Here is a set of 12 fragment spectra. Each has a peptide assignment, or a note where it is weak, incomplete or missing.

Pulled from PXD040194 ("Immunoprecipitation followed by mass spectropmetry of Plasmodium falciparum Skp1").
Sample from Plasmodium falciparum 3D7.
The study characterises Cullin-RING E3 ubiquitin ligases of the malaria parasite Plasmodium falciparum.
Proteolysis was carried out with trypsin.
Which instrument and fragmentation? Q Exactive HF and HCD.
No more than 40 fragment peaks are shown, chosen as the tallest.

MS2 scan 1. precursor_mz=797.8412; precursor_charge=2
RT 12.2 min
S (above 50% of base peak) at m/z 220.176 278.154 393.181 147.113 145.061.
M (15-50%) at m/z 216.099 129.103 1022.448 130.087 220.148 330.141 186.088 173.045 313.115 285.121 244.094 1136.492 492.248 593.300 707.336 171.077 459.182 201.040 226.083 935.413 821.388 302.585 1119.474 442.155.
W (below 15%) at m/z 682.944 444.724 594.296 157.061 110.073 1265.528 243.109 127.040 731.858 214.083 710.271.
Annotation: 147.113 y1 +K; 278.154 y2 +M; 393.181 y3 +D; 492.248 y4 +V; 593.300 y5 +T; 707.336 y6 +N; 821.388 y7 +N; 935.413 y8 +N; 1022.448 y9 +S; 1136.492 y10 +N; 1265.528 y11 +E; 145.061 b2 +SG; 216.099 b3 +A; 330.141 b4 +N; 459.182 b5 +E; 129.103 y1-H2O; 130.087 y1-NH3; 1119.474 y10-NH3; 313.115 b4-NH3; 442.155 b5-NH3; 186.088 int(AN); 226.083 int(NE-H2O); 243.109 int(GAN); 244.094 int(NE)
Candidates, best first:
1. SGANENSNNNTVDMK (prob. 99%)

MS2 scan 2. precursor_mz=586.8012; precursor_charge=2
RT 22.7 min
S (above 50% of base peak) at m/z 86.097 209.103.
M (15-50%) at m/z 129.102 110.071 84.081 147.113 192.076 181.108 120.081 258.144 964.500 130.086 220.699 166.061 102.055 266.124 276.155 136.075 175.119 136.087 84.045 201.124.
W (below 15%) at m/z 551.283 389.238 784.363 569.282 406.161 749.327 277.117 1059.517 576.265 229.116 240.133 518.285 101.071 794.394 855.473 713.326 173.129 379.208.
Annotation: 147.113 y1 +K; 276.155 y2 +E; 389.238 y3 +I; 518.285 y4 +E; 794.394 y6 +FE; 964.500 y8 +GL; 551.283 y9(2+) +H; 209.103 b2 +AH; 266.124 b3 +G; 379.208 b4 +L; 784.363 b7 +FEE; 129.102 y1-H2O; 130.086 y1-NH3; 258.144 y2-H2O; 181.108 a2; 277.117 int(FE); 406.161 int(FEE); 84.045 imm E-H2O; 84.081 imm K-NH3; 86.097 imm L/I; 102.055 imm E; 110.071 imm H; 120.081 imm F
Candidates, best first:
1. AHGLFEEIEK (prob. 99%)

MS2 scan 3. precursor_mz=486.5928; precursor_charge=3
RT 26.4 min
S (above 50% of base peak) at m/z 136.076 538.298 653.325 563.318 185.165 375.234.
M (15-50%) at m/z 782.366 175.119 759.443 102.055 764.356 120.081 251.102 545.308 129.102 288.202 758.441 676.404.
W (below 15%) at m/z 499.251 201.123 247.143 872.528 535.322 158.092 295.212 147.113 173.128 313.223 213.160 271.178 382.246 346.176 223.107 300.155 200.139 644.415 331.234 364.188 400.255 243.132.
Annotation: 175.119 y1 +R; 288.202 y2 +L; 375.234 y3 +S; 538.298 y4 +Y; 653.325 y5 +D; 782.366 y6 +E; 200.139 b2 +KA; 313.223 b3 +L; 400.255 b4 +S; 563.318 b5 +Y; 676.404 b6 +L; 158.092 y1-NH3; 271.178 y2-NH3; 764.356 y6-H2O; 295.212 b3-H2O; 382.246 b4-H2O; 545.308 b5-H2O; 535.322 a5; 173.128 int(LS-CO); 201.123 int(LS); 223.107 int(SY-CO); 243.132 int(LE); 251.102 int(SY); 346.176 int(LSY-H2O); 364.188 int(LSY); 102.055 imm E; 136.076 imm Y
Candidates, best first:
1. KALSYLEDYSLR (prob. 99%)

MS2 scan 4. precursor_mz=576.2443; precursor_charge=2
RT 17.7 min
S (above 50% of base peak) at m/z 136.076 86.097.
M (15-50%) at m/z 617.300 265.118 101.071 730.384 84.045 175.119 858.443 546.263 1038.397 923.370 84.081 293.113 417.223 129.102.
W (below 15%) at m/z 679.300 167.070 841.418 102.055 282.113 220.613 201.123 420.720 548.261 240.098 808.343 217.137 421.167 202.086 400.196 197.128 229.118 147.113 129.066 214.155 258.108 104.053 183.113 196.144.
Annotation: 175.119 y1 +R; 548.261 y4 +NC[Carbamidomethyl]V; 679.300 y5 +M; 808.343 y6 +E; 923.370 y7 +D; 1038.397 y8 +D; 229.118 b2 +ID; 201.123 a2; 84.045 imm E-H2O; 86.097 imm L/I; 102.055 imm E; 104.053 imm M
Candidates, best first:
1. IDDEMNC[Carbamidomethyl]VR (prob. 99%)

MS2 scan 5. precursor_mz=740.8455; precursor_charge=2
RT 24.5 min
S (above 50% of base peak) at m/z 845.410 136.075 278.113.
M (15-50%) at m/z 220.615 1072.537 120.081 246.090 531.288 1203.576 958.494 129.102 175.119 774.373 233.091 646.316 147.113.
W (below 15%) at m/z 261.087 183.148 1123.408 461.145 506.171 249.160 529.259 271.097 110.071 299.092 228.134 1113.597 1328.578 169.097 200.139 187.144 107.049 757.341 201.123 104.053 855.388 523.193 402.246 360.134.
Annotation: 175.119 y1 +R; 402.246 y3 +IN; 531.288 y4 +E; 646.316 y5 +D; 774.373 y6 +Q; 845.410 y7 +A; 958.494 y8 +I; 1072.537 y9 +N; 1203.576 y10 +M; 278.113 b2 +YN; 523.193 b4 +MN; 757.341 y6-NH3; 261.087 b2-NH3; 506.171 b4-NH3; 200.139 int(NI-CO); 228.134 int(NI); 246.090 int(NM); 360.134 int(NMN); 104.053 imm M; 136.075 imm Y
Candidates, best first:
1. YNMNIAQDEINR (prob. 99%)

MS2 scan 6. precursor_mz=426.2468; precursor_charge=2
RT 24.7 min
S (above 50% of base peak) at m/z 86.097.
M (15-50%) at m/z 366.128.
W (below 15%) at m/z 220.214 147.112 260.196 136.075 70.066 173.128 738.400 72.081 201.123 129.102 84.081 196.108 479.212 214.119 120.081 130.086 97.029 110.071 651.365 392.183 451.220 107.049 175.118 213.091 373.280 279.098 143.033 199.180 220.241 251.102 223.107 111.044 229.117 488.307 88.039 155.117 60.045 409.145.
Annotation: 147.112 y1 +K; 260.196 y2 +L; 373.280 y3 +I; 488.307 y4 +D; 651.365 y5 +Y; 201.123 b2 +SL; 479.212 b4 +YD; 129.102 y1-H2O; 130.086 y1-NH3; 60.045 a1; 173.128 a2; 451.220 a4; 229.117 int(DI); 251.102 int(YD-CO); 279.098 int(YD); 392.183 int(LYD); 84.081 imm K-NH3; 86.097 imm L/I; 88.039 imm D; 136.075 imm Y
Candidates, best first:
1. SLYDILK (prob. 30%)
2. SIYDIIK (prob. 30%)
3. SIYDLIK (prob. 30%)
Mass alone cannot separate the I and L versions.

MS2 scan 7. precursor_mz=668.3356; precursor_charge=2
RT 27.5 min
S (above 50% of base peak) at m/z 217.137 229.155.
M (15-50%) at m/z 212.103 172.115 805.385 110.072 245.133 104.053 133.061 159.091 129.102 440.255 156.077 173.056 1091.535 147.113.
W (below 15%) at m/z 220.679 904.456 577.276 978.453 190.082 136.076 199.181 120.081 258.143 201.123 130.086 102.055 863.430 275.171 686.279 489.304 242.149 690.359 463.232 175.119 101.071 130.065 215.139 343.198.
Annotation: 147.113 y1 +K; 275.171 y2 +Q; 489.304 y4 +TI; 863.430 y7 +MNE; 978.453 y8 +D; 1091.535 y9 +L; 245.133 b2 +MI; 129.102 y1-H2O; 130.086 y1-NH3; 258.143 y2-NH3; 217.137 a2; 343.198 int(TIQ); 101.071 imm Q; 102.055 imm E; 104.053 imm M
Candidates, best first:
1. MILDMNETIQK (prob. 99%)

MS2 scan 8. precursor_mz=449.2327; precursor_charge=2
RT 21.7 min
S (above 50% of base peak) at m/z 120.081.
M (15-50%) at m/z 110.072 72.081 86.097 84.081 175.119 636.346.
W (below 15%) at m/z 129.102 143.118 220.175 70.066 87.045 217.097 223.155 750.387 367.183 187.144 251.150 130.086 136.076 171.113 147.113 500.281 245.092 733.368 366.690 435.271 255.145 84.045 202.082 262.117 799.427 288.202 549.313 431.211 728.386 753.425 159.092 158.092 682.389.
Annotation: 175.119 y1 +R; 288.202 y2 +I; 435.271 y3 +F; 549.313 y4 +N; 636.346 y5 +S; 750.387 y6 +N; 262.117 b2 +FN; 158.092 y1-NH3; 733.368 y6-NH3; 366.690 y6-H2O(2+); 367.183 y6-NH3(2+); 245.092 b2-NH3; 202.082 int(NS); 86.097 imm L/I; 120.081 imm F
Candidates, best first:
1. FNSNFIR (prob. 99%)

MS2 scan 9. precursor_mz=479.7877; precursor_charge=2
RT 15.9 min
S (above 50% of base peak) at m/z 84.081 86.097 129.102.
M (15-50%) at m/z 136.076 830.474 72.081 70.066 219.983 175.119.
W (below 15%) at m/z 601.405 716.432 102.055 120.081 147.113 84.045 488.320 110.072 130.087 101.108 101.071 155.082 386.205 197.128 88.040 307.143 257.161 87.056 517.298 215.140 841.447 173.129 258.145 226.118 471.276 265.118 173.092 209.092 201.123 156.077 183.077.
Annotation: 175.119 y1 +R; 488.320 y4 +TLV; 601.405 y5 +I; 716.432 y6 +D; 830.474 y7 +N; 257.161 y2-NH3; 226.118 b2-NH3; 101.108 a1; 471.276 parent-NH3(2+); 72.081 imm V; 84.081 imm K-NH3; 86.097 imm L/I; 87.056 imm N; 88.040 imm D
Candidates, best first:
1. KNDITLVR (prob. 99%)

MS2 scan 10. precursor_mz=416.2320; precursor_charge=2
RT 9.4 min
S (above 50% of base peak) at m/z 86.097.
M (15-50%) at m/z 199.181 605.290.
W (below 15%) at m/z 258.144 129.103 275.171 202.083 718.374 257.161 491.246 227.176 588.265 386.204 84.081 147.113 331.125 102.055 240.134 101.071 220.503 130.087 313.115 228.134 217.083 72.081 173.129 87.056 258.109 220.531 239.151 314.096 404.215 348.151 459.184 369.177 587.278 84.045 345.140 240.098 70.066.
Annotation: 147.113 y1 +K; 275.171 y2 +Q; 404.215 y3 +E; 491.246 y4 +S; 605.290 y5 +N; 718.374 y6 +L; 227.176 b2 +LL; 129.103 y1-H2O; 130.087 y1-NH3; 257.161 y2-H2O; 258.144 y2-NH3; 386.204 y3-H2O; 587.278 y5-H2O; 588.265 y5-NH3; 199.181 a2; 202.083 int(NS); 217.083 int(SE); 228.134 int(LN); 240.098 int(EQ-H2O); 258.109 int(EQ); 313.115 int(NSE-H2O); 331.125 int(NSE); 345.140 int(SEQ); 459.184 int(NSEQ); 84.045 imm E-H2O; 84.081 imm K-NH3; 86.097 imm L/I; 87.056 imm N; 101.071 imm Q; 102.055 imm E
Candidates, best first:
1. LLNSEQK (prob. 99%)

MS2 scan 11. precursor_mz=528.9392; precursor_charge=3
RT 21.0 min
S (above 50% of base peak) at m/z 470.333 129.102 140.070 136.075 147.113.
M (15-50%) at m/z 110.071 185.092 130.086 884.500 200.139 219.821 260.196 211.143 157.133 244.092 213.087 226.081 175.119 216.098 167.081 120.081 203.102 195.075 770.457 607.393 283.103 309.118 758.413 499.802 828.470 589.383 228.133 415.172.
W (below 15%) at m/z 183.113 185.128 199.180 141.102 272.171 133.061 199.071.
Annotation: 147.113 y1 +K; 260.196 y2 +I; 470.333 y4 +PL; 607.393 y5 +H; 770.457 y6 +Y; 884.500 y7 +N; 129.102 y1-H2O; 130.086 y1-NH3; 213.087 b2-H2O; 203.102 a2; 415.172 int(NYH); 110.071 imm H; 136.075 imm Y
Candidates, best first:
1. ETNENINYHPLIK (prob. 99%)

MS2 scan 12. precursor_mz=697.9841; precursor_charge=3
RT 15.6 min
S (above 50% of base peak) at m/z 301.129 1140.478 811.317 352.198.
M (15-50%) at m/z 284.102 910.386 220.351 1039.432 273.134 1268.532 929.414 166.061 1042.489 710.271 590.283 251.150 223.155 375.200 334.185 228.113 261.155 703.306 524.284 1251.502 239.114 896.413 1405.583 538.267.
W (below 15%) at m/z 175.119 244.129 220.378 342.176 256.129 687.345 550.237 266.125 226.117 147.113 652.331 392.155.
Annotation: 175.119 y1 +R; 550.237 y4 +NTC[Carbamidomethyl]; 710.271 y5 +C[Carbamidomethyl]; 811.317 y6 +T; 910.386 y7 +V; 1039.432 y8 +E; 1140.478 y9 +T; 1268.532 y10 +Q; 1405.583 y11 +H; 703.306 y11(2+); 896.413 y15(2+); 301.129 b2 +YH; 687.345 b6; 1251.502 y10-NH3; 273.134 a2; 223.155 int(LH-CO); 251.150 int(LH); 266.125 int(HQ)
Candidates, best first:
1. YHSSVLHQTEVTC[Carbamidomethyl]NTC[Carbamidomethyl]R (prob. 99%)